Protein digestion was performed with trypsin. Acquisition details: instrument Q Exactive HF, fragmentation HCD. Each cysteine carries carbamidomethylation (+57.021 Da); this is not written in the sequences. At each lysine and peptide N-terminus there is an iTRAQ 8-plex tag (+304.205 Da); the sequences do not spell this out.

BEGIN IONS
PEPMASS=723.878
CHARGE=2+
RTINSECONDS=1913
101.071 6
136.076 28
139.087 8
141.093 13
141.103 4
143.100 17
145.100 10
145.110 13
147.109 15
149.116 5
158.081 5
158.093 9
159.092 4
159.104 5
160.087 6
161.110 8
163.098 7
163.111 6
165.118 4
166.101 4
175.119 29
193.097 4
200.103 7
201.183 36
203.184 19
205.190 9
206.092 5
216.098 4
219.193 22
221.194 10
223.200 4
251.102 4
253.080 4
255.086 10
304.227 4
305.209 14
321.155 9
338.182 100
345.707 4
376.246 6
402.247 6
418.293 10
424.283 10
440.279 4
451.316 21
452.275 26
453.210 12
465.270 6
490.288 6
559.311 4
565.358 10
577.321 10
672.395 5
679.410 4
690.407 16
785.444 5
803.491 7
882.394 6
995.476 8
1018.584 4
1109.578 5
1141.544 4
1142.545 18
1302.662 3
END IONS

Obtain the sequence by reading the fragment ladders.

The uncharged mass of the precursor at m/z 723.878 (2+) is 1445.741 Da.

y series, reading in from the C-terminus, initial value water plus a proton (19.018):
y1 175.119: +156.101 = R
y2 338.182: +163.063 = Y
y3 453.210: +115.028 = D
y ion 882.394: +429.184 = an open gap
y ion 995.476: +113.082 = L/I
From the last y ion up to MH+: 451.27 = F with the terminal +304.21

b series read N-terminus first; origin at a proton (1.007):
b1 452.275: +451.268 = F with the terminal +304.21
b2 565.358: +113.083 = L/I
b3 679.410: +114.052 = N
b ion 1109.578: +430.168 = an open gap
From the final b ion to the full peptide (MH+, water subtracted): 319.16 = a gap that fits R + Y (order open)

Across the two ladders, b 679.410 to the complement of y 453.210: 315.14 = a gap that fits E + W (order open)

These singly charged ions give only part of the sequence: FLN[315.14 Da]DYR. L stands for leucine or isoleucine, which have the same mass.

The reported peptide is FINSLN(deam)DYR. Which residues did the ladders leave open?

SLN(deam) accounts for the 315.14 gap (calc. 315.143).
Calculated mass 1445.746 Da; observed 1445.741 Da.

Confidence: fairly high
Assigned peaks:
175.12,y1
338.18,y2
453.21,y3
882.39,y7
995.48,y8
452.28,b1
565.36,b2
679.41,b3
1109.58,b7
158.09,y1-NH3
321.16,y2-NH3
424.28,a1
136.08,imm. Y